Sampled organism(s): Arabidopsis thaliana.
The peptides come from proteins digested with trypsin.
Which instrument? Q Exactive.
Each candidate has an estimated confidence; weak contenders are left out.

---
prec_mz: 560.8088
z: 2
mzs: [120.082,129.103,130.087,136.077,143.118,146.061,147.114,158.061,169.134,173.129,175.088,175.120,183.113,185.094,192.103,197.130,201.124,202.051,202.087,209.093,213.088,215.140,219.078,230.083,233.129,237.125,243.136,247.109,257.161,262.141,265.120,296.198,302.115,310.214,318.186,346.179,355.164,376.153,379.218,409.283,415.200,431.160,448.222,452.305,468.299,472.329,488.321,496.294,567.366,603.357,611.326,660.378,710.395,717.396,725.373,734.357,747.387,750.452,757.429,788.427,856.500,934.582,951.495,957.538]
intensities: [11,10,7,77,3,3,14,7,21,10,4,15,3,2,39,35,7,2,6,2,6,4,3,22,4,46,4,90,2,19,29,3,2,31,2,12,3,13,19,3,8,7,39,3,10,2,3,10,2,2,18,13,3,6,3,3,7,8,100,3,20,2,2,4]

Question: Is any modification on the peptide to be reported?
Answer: Negative.

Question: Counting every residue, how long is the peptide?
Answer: Residue count: 9.

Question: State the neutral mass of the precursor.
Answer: Mass (neutral) 1119.603 Da, computed as (m/z − 1.00728) × 2.

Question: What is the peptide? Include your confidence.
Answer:
1. YTVPVLWDK 0.99

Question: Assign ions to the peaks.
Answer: 757.429 = y6, 247.109 = b2-H2O, 136.077 = Y immonium, 237.125 = a2, 448.222 = y3, 197.130 = int. VP, 310.214 = int. PVL, 265.120 = b2, 169.134 = int. VP-CO, 856.500 = y7, 262.141 = y2, 379.218 = y6^2+, 611.326 = int. PVLWD, 147.114 = y1, 660.378 = y5, 346.179 = b3-H2O, 496.294 = int. PVLW, 129.103 = y1-H2O, 173.129 = int. TV-CO, 415.200 = int. LWD, 130.087 = y1-NH3, 201.124 = int. TV, 957.538 = y8, 409.283 = int. VPVL, 296.198 = int. VPV, 183.113 = int. TV-H2O, 302.115 = int. WD

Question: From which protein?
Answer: (thale cress) hypothetical protein (AT9943_LOCUS16128, A0A7G2EZL9), residues 1500 to 1508; number of other genes with the same peptide: 13.

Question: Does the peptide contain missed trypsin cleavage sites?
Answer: None were missed.

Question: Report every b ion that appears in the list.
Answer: b2.

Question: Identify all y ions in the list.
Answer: y1, y2, y3, y5, y6, y7 and y8.